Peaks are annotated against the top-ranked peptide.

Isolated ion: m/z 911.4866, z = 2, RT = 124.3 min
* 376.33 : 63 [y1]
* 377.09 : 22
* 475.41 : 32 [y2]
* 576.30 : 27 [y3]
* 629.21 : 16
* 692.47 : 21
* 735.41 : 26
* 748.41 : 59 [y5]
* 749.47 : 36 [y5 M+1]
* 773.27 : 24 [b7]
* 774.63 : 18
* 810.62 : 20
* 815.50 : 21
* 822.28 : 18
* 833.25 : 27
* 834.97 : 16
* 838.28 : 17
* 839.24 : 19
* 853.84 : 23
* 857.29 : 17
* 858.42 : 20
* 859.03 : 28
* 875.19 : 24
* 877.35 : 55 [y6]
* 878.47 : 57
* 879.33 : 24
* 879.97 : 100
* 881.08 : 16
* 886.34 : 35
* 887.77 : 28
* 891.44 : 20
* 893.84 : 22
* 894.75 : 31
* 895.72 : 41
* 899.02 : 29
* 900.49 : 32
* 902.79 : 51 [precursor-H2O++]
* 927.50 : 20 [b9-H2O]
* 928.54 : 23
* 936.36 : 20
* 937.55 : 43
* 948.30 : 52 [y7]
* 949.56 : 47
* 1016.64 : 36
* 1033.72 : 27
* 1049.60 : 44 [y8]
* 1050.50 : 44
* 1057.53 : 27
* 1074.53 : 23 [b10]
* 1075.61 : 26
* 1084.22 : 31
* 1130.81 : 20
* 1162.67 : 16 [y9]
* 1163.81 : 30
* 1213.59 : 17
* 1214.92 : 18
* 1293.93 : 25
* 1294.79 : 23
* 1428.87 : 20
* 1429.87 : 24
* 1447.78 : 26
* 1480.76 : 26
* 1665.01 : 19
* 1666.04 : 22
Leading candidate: TGWMLALTAEGDTVK[+229.1629]
Reliability: 99%
Modifications: a TMT 6/10/11-plex tag on K15; Formula: C78[13C]4H133N18[15N]O25S; Calculated monoisotopic mass: 1820.9545 Da; Precursor mass error: +2.3 ppm; Share of listed intensity explained: 27%

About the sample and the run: Sample species: Paratrimastix pyriformis. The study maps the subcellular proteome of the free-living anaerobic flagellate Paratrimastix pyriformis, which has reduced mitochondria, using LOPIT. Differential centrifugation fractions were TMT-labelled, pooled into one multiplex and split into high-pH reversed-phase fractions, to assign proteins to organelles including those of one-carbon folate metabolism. The peptides come from proteins digested with trypsin. Instrument: Orbitrap Fusion (fragmentation by CID). Low-resolution MS/MS; allow 0.5 m/z on fragment masses.